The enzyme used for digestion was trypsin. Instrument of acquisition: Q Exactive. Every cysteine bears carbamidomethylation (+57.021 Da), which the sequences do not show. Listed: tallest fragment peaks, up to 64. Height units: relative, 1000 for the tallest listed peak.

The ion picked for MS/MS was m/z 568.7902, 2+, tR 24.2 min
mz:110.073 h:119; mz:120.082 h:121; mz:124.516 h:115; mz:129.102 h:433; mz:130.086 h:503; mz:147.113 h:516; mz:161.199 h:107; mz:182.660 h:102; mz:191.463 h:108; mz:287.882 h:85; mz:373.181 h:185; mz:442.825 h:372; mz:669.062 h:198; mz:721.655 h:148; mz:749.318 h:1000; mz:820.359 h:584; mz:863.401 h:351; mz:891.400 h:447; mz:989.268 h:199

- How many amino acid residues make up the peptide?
  10 amino acid residues.

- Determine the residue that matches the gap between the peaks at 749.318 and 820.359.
  Observed 71.041, residue mass 71.037, matched to alanine (A).

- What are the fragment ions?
  147.113: y1 +K, 373.181: b3 +RTD, 749.318: b6 +NFD, 820.359: b7 +A, 891.400: b8 +A, 129.102: y1-H2O, 130.086: y1-NH3, 863.401: a8, 120.082: immonium F

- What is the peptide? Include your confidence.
  RTDNFDAAVK - 99%

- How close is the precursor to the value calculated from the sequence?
  The error is +3.2 ppm, given a calculated m/z of 568.7884.

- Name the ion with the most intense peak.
  For m/z 749.318, the assignment is b6: the first 6 residues (RTDNFD), charge 1+.

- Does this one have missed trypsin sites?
  Number missed: 1, directly after R1.